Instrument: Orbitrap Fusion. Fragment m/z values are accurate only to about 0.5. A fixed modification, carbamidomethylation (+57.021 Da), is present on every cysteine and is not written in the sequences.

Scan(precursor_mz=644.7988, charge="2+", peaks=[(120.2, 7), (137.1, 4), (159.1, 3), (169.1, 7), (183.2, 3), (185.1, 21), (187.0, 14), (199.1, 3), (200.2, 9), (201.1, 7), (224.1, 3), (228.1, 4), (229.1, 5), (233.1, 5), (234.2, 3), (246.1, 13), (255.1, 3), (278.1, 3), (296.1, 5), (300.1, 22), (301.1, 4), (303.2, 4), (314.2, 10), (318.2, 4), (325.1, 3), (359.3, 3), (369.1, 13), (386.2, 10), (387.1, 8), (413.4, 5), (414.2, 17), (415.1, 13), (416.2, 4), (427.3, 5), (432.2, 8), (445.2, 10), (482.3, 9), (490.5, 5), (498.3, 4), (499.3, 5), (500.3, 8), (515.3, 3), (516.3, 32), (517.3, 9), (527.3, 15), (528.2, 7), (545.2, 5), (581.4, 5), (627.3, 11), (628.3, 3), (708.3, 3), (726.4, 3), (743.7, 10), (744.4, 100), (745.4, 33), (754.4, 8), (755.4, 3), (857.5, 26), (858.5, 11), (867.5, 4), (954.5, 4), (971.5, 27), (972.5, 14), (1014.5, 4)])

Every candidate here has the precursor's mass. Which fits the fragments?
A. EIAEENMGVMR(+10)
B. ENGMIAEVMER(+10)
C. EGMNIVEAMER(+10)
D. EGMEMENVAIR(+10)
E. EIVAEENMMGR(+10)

C = EGMNIVEAMER(+10). Totals of matched b and y ions: 4 for A, 9 for B, 11 for C, 5 for D and 2 for E.

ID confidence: 99%
Peak assignments: a2 (159.1), b2-H2O (169.1), y1 (185.1), b2 (187.0), y2-H2O (296.1), b3-H2O (300.1), y2 (314.2), b3 (318.2), b4-H2O (414.2), y3-H2O (427.3), b4 (432.2), y3 (445.2), y4-H2O (498.3), y4-NH3 (499.3), y4 (516.3), y4 13C (517.3), b5-H2O (527.3), b5 (545.2), b6-NH3 or y5-H2O (627.3), y6-H2O (726.4), y6 (744.4), y6 13C (745.4), y7 (857.5), y7 13C (858.5), y8-NH3 (954.5), y8 (971.5), y8 13C (972.5)